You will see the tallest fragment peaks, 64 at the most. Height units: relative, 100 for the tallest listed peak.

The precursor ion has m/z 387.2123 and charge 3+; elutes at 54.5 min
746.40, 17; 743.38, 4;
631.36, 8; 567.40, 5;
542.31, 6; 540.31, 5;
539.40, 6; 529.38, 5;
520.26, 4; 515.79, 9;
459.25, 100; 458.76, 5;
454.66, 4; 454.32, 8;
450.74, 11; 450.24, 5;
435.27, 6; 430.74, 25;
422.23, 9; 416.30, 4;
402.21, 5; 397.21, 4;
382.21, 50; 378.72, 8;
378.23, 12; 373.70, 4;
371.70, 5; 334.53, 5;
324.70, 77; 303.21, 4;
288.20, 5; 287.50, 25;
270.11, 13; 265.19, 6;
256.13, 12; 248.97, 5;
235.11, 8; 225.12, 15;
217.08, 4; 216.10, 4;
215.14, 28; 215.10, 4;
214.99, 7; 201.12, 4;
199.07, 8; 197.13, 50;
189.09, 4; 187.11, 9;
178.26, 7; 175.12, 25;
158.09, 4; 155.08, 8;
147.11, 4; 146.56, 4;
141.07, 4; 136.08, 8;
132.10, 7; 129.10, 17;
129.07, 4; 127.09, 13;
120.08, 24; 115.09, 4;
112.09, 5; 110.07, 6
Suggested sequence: ELGPDGRFLR
Probability correct: 0.99
Modified residues: none
Elemental formula: C51H82N16O15
Mass error: +0.4 ppm
Cleavages seen: 8 of 9
From protein: HLA class I histocompatibility antigen, alpha chain E (HLA-E, P13747)
Protein's organism: Homo sapiens
Neutral mass: 1158.615 Da
Marked peaks: 112.09 = imm. R-17, 120.08 = imm. F, 127.09 = int GP-28, 155.08 = int GP, 158.09 = y1-17, 175.12 = y1, 215.14 = a2, 225.12 = b2-18, 270.11 = int GPD, 287.50 = y7^3, 288.20 = y2, 324.70 = y5^2, 373.70 = y6-17^2, 382.21 = y6^2, 397.21 = b4, 422.23 = y7-17^2, 430.74 = y7^2, 435.27 = y3, 450.24 = y8-18^2, 450.74 = y8-17^2, 459.25 = y8^2, 515.79 = y9^2, 631.36 = y5-17, 746.40 = y6-17

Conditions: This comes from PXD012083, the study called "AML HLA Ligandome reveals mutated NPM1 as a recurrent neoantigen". Organism: Homo sapiens. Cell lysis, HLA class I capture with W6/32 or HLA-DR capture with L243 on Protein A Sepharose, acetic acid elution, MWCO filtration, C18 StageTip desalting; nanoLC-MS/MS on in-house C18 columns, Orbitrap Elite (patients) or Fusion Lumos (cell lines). Note that the peptides were measured with no protease digestion. Fragmentation: HCD.